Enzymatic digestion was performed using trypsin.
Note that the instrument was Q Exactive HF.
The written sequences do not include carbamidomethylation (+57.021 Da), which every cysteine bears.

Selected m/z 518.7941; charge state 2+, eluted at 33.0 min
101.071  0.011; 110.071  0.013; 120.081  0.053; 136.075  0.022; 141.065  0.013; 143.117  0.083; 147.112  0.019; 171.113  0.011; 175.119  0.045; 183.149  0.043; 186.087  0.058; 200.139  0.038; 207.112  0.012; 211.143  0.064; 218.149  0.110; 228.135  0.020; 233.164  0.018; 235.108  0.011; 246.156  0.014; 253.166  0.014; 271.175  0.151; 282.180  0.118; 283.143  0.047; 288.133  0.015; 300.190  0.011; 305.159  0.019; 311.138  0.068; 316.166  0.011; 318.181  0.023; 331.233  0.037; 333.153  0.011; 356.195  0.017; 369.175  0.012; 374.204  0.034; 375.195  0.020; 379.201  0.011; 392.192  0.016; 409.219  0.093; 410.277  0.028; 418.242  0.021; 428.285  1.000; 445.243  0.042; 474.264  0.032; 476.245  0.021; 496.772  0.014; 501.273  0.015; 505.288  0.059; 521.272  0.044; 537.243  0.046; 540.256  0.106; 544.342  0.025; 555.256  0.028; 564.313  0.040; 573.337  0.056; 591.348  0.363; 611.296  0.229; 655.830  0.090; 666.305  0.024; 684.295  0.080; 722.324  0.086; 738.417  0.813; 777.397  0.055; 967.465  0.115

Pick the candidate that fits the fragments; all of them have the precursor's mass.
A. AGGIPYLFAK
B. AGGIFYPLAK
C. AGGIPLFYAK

Best fit: B
Series b and y, matched ions: 4 for A, 7 for B and 4 for C.

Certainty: 99%
Annotated peaks: 428.285 y4, 738.417 y6, 591.348 y5, 282.180 int. PLA, 218.149 y2, 143.117 int. GI-28, 311.138 int. FY, 211.143 int. PL, 186.087 b3, 120.081 immonium F, 283.143 int. FY-28, 521.272 int. IFYP, 183.149 int. PL-28, 445.243 int. YPLA, 200.139 y2-18, 331.233 y3, 374.204 int. YPL, 410.277 y4-18, 318.181 int. GIF, 136.075 immonium Y, 228.135 int. GGI, 147.112 y1, 171.113 int. GI, 101.071 a2